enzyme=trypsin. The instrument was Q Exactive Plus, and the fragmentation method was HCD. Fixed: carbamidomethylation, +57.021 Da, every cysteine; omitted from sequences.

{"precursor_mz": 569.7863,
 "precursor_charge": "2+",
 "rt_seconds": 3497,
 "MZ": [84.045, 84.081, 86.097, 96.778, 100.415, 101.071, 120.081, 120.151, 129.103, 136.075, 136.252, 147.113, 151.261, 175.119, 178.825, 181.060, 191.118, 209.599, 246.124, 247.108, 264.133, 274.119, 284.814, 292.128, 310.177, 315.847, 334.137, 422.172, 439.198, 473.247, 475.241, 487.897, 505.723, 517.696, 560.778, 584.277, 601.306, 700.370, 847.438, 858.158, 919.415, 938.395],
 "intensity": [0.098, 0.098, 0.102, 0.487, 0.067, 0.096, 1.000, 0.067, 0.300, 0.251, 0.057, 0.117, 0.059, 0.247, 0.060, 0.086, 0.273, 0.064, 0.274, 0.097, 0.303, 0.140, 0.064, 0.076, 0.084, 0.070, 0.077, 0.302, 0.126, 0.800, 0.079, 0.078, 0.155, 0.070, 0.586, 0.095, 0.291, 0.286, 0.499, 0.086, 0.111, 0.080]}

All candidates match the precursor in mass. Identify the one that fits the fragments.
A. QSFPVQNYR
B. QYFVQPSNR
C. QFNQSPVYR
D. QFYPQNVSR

B, QYFVQPSNR. Count the b and y ions that match: 1 for A, 7 for B, 1 for C and 3 for D.

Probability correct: 0.99
Peak labels: 84.045 = Imm-Q-NH3 | 101.071 = a(1) | 120.081 = Imm-F | 136.075 = Imm-Y | 175.119 = y(1) | 264.133 = a(2) | 274.119 = b(2)-H2O | 292.128 = b(2) | 422.172 = b(3)-NH3 | 439.198 = b(3) | 473.247 = y(4) | 560.778 = p-H2O(2+) | 584.277 = y(5)-NH3 | 601.306 = y(5) | 700.370 = y(6) | 847.438 = y(7)